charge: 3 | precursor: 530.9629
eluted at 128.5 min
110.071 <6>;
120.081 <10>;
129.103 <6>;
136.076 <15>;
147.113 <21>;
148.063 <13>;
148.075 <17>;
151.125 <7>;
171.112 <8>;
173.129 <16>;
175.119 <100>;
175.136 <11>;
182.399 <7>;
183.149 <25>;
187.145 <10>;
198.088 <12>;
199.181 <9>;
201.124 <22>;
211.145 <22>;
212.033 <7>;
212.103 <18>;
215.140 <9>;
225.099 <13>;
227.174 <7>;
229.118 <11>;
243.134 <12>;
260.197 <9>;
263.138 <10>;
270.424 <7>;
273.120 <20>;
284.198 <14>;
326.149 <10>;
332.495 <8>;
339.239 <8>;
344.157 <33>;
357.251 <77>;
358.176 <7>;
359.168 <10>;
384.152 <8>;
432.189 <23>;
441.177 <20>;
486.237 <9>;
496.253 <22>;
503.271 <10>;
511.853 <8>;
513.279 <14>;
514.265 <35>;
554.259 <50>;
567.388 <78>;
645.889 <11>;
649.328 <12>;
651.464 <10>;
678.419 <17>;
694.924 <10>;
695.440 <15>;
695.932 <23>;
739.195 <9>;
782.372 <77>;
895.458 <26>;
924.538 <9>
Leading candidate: SHTDLLDLEPLPIK
Probability: 99%
Chemical formula: C72H119N17O23 | Precursor error: +0.2 ppm | Cleavages seen: 11 of 13 | Protein match: Activating signal cointegrator 1 complex subunit 3 (CELE_Y54E2A.4, Q9XWI1) | Location: 1151-1164 | Residues whose order the peaks leave open: S1-H2, P10-L11
Peak annotations:
- Imm-H, 110.071
- y1-H2O, 129.103
- y1, 147.113
- b2, 225.099
- y2, 260.197
- y5^2, 284.198
- b3, 326.149
- y3-H2O, 339.239
- y3, 357.251
- b4, 441.177
- b5, 554.259
- y5, 567.388
- b6-H2O, 649.328
- y6-H2O, 678.419
- b7, 782.372
- b8, 895.458
- y8, 924.538

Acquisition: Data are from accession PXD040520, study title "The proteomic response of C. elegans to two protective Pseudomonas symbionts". Origin (species): Caenorhabditis elegans. Recorded for this sample: material: whole body; genotype: wild type; treatment: Pseudomonas lurida MYb11; time: 12 h post L4 (young adult); medium: peptone-free medium plates. Proteolysis was carried out with trypsin. MS/MS on Orbitrap Fusion Lumos, fragmentation by HCD.